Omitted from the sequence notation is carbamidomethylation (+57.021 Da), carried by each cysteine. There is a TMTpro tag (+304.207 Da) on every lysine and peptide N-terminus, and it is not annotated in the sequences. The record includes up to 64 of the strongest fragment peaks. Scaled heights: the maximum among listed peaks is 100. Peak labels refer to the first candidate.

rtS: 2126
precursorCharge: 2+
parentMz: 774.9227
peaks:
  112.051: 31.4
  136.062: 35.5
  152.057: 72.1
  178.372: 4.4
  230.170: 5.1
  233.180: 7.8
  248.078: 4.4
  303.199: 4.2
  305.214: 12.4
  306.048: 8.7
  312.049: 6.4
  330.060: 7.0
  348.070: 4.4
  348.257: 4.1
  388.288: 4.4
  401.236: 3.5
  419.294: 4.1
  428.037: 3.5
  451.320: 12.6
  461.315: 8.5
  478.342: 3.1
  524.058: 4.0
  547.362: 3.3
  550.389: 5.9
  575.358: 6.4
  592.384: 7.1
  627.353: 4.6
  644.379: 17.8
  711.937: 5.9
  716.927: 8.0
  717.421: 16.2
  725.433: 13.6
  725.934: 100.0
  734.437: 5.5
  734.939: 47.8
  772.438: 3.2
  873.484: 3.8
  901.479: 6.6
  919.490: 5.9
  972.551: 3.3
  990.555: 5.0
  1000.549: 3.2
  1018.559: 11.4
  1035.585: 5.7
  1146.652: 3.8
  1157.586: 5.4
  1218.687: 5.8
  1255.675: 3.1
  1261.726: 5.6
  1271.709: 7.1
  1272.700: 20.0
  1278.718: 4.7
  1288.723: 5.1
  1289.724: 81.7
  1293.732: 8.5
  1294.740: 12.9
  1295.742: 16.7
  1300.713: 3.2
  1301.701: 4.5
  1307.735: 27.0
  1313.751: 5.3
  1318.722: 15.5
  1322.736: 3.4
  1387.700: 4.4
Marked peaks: 305.21 [intact tag], 451.32 [y1], 461.32 [b1], 547.36 [a2], 550.39 [y2], 575.36 [b2], 644.38 [b3-H3PO4], 725.93 [p-H3PO4^2+], 772.44 [b4-H3PO4], 901.48 [b5-H3PO4], 990.56 [y6-H3PO4], 1000.55 [b6-H3PO4]
Top candidate: RNS[Phospho]QEVK
Probability: 99%
Modifications: phosphorylation on S3
Molecular formula: C50[13C]14H112N15[15N]4O22P
Matched intensity: 24%
Bond coverage: 4 of 6
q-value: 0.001
Protein match: Apolipoprotein B receptor (Apobr, Q8VBT6)
Residues: 518-524
Taxon: Mus musculus
Measured neutral mass: 1547.831 Da

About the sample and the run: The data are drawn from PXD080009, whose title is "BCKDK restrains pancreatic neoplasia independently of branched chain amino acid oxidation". organism=Mus musculus. The digesting enzyme was trypsin. Note that the data were acquired on Orbitrap Fusion Lumos with HCD fragmentation.